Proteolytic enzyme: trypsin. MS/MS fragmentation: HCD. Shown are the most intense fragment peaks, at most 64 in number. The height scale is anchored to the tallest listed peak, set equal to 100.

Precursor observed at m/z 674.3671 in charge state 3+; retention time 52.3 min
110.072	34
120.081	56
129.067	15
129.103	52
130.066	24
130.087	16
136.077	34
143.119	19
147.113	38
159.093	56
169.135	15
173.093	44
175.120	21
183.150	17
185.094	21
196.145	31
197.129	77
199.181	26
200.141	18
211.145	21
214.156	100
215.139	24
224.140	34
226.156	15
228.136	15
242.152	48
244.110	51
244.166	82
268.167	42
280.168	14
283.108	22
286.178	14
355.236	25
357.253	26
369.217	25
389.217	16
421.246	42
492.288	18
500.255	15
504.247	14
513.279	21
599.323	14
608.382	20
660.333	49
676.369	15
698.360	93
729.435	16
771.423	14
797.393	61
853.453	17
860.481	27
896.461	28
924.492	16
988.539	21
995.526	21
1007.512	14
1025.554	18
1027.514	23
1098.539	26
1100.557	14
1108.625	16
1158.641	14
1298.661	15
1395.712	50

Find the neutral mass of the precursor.
From (m/z − 1.00728) × 3 we get 2020.079 Da.

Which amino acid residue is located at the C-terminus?
Lysine (K)

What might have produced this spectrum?
1. QLLTAVPSLAMVHGVDNQK, almost certain

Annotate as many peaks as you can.
147.113 -> y1, 389.217 -> y3, 504.247 -> y4, 660.333 -> y6, 797.393 -> y7, 896.461 -> y8, 1027.514 -> y9, 1098.539 -> y10, 1298.661 -> y12, 1395.712 -> y13, 698.360 -> y13++, 242.152 -> b2, 355.236 -> b3, 129.103 -> y1-H2O, 130.087 -> y1-NH3, 244.110 -> y4-NH3++, 224.140 -> b2-H2O, 608.382 -> b6-H2O, 1108.625 -> b11-NH3, 214.156 -> a2, 268.167 -> int AVP, 286.178 -> int LTA, 369.217 -> int TAVP, 500.255 -> int PSLAM, 599.323 -> int PSLAMV, 110.072 -> H immonium

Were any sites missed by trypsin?
None present.